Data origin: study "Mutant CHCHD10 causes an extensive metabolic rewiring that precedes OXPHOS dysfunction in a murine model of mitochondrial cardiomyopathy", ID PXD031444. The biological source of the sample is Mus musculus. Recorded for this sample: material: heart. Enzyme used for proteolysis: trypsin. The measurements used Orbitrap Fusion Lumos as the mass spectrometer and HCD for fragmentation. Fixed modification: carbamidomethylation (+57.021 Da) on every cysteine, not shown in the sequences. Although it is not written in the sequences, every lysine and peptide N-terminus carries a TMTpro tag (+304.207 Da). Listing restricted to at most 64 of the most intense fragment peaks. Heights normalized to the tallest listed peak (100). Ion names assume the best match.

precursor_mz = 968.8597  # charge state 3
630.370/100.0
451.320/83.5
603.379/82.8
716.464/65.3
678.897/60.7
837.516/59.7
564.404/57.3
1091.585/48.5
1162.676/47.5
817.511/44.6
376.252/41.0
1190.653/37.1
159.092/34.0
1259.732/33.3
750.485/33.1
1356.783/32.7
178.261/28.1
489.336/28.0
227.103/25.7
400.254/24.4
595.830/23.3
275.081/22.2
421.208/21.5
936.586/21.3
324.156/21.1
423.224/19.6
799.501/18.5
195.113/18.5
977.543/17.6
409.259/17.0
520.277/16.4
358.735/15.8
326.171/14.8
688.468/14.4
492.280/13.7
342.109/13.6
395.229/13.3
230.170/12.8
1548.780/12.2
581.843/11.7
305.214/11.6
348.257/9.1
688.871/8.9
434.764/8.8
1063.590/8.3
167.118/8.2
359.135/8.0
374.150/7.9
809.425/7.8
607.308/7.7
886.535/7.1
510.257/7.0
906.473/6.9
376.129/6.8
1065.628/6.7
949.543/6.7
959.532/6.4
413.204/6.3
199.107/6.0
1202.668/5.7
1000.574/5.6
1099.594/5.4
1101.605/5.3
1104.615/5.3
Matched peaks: 630.370 is y_8 2+, 451.320 is y_1, 603.379 is b_3, 716.464 is b_4, 678.897 is y_9 2+, 837.516 is y_4, 564.404 is y_2, 1091.585 is b_7, 1162.676 is y_7, 817.511 is b_5, 376.252 is b_1, 1190.653 is b_8, 159.092 is imm W, 1259.732 is y_8, 750.485 is y_3, 1356.783 is y_9, 489.336 is b_2, 227.103 is int. PE, 275.081 is int. CN, 421.208 is int. PPPE, 936.586 is y_5, 324.156 is int. PPE, 423.224 is int. PPEV, 799.501 is b_5-H2O, 195.113 is int. PP, 977.543 is b_6, 520.277 is int. PPPEV, 326.171 is int. PEV, 688.468 is a_4, 1548.780 is b_11, 581.843 is y_7 2+, 305.214 is whole tag, 348.257 is a_1, 1063.590 is a_7, 167.118 is int. PP-CO, 359.135 is int. WGD, 374.150 is int. CNV, 607.308 is int. PPPEVS, 510.257 is int. PPEVS, 376.129 is int. TCN, 1065.628 is y_6, 949.543 is a_6, 959.532 is b_6-H2O, 413.204 is int. PEVS, 199.107 is int. PE-CO
Plausible peptides:
* ALNLTCNVWGDPPPEVSWLK 0.99
Monoisotopic mass: 2903.5501 Da
Error: +2.5 ppm
Cleavages seen: 17 of 19
Protein match: Myomesin-1 (Myom1, Q62234)
Protein's organism: Mus musculus
Residues the ladder does not order: W9-D11